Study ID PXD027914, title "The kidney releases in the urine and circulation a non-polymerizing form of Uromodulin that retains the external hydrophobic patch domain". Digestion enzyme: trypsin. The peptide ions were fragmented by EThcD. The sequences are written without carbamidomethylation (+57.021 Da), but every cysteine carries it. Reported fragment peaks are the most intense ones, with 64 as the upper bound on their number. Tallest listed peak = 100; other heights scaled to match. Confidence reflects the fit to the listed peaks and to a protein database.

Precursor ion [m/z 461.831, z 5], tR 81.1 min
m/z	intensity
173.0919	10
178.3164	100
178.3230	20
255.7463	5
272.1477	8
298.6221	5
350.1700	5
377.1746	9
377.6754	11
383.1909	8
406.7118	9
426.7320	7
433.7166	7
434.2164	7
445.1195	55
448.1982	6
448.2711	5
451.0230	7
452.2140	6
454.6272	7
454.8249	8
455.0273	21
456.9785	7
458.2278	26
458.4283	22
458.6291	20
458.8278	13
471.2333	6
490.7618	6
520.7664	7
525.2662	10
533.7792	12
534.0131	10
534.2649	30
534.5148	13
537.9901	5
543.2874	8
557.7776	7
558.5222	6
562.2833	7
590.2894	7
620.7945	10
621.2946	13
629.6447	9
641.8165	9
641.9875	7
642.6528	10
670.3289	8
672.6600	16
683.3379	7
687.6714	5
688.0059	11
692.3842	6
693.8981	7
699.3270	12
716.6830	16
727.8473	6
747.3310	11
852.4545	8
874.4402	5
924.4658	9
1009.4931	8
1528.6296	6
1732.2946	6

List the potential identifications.
ATTEYIRDVESDLLYHHSR
Reliability: secure

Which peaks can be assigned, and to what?
699.3270 y5
350.1700 y5^2
406.7118 y6^2 +L
520.7664 y8^2 +DL
383.1909 z3 +HSR
620.7945 z10^2
670.3289 z11^2 +V
727.8473 z12^2 +D
629.6447 z15^3 +YIR
672.6600 z16^3 +E
173.0919 b2 +AT
525.2662 b9^2
852.4545 c7
426.7320 c7^2
533.7792 c9^2 +DV
641.8165 c11^2 +ES
641.9875 c16^3
687.6714 c17^3 +H
716.6830 c18^3 +S
458.2278 precursor-H2O^5
458.4283 precursor-NH3^5
458.6291 precursor-NH3^5 iso1
458.8278 precursor-NH3^5 iso2
621.2946 z10^2 iso1
688.0059 c17^3 iso1

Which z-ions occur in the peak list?
z3, z10, z11, z12, z15 and z16.

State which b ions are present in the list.
b2 and b9.